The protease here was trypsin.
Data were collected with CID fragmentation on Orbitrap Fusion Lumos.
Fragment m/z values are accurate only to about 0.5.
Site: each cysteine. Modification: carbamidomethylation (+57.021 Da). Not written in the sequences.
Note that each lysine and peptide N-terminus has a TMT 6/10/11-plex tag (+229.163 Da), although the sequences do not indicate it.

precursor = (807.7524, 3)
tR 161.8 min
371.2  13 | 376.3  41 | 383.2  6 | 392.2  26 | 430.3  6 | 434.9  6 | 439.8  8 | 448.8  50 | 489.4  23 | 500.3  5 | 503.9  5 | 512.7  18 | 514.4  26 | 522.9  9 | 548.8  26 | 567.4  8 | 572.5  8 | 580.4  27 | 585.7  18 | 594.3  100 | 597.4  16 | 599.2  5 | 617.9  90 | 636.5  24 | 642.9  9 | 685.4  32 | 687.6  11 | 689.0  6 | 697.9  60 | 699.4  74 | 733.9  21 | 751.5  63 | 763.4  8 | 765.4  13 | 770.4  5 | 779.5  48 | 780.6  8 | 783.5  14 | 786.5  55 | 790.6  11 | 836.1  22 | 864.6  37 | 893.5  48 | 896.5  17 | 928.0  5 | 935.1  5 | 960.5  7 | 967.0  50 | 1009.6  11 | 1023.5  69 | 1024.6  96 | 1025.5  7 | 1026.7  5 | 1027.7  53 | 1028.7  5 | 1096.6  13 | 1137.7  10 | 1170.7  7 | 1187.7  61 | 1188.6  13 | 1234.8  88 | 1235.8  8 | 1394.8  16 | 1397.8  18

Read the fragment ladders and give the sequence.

Precursor m/z 807.7524 at 3+ works out to 2420.235 Da neutral mass.

y series, reading in from the C-terminus, initial value water plus a proton (19.018):
y1 376.3: +357.3 = K(+229.16)
y2 489.4: +113.1 = L/I
y3 636.5: +147.1 = possibly F, or M(+15.99)
y4 751.5: +115.0 = D
y5 864.6: +113.1 = L/I
y6 1024.6: +160.0 = C(+57.02)
y7 1137.7: +113.1 = L/I
y8 1234.8: +97.1 = P
y9 1394.8: +160.0 = C(+57.02)
How far from the last y ion to MH+? 1026.4 = an unassigned stretch

From the N-terminus, the b series, with one proton (1.007) as its origin:
b2 430.3: +429.3 = a gap that fits A + E, or L/I + S, or T + V, after taking off the terminal +229.16 (order open)
b3 567.4: +137.1 = H
b5 783.5: +216.1 = a gap that fits D + T, or E + S (order open)
b6 896.5: +113.0 = L/I
b7 1027.7: +131.2 = M
b8 1187.7: +160.0 = C(+57.02)
b10 1397.8: +210.1 = a gap that fits L/I + P (order open)

From these steps alone: {429.3}H{216.1}LMCPLCLD{147.1}LK. L = Leu or Ile.

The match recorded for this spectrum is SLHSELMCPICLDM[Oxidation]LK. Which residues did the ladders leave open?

429.3 = [TMT6plex]-SL (calculated 429.279)
216.1 = SE (calculated 216.075)
147.1 = M[Oxidation] (calculated 147.035)
Peptide mass: 2420.234 Da (calculated).

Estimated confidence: near certain, 99%
Interpreted peaks: [(376.3, "y_1 +K"), (489.4, "y_2 +L"), (636.5, "y_3 +M[Oxidation]"), (751.5, "y_4 +D"), (864.6, "y_5 +L"), (1024.6, "y_6 +C"), (1137.7, "y_7 +I"), (1234.8, "y_8 +P"), (617.9, "y_8 2+"), (1394.8, "y_9 +C"), (697.9, "y_9 2+"), (763.4, "y_10 2+ +M"), (928.0, "y_13 2+ +SEL"), (430.3, "b_2 +SL"), (567.4, "b_3 +H"), (783.5, "b_5 +SE"), (392.2, "b_5 2+"), (896.5, "b_6 +L"), (448.8, "b_6 2+"), (1027.7, "b_7 +M"), (514.4, "b_7 2+"), (1187.7, "b_8 +C"), (594.3, "b_8 2+"), (642.9, "b_9 2+ +P"), (1397.8, "b_10 +I"), (699.4, "b_10 2+"), (779.5, "b_11 2+ +C"), (836.1, "b_12 2+ +L"), (893.5, "b_13 2+ +D"), (967.0, "b_14 2+ +M[Oxidation]"), (1023.5, "b_15 2+ +L"), (689.0, "y_9-H2O 2+"), (765.4, "b_5-H2O"), (1009.6, "b_7-H2O"), (770.4, "b_11-H2O 2+"), (1025.5, "y_6 isotope"), (1028.7, "b_7 isotope"), (1188.6, "b_8 isotope"), (1235.8, "y_8 isotope")]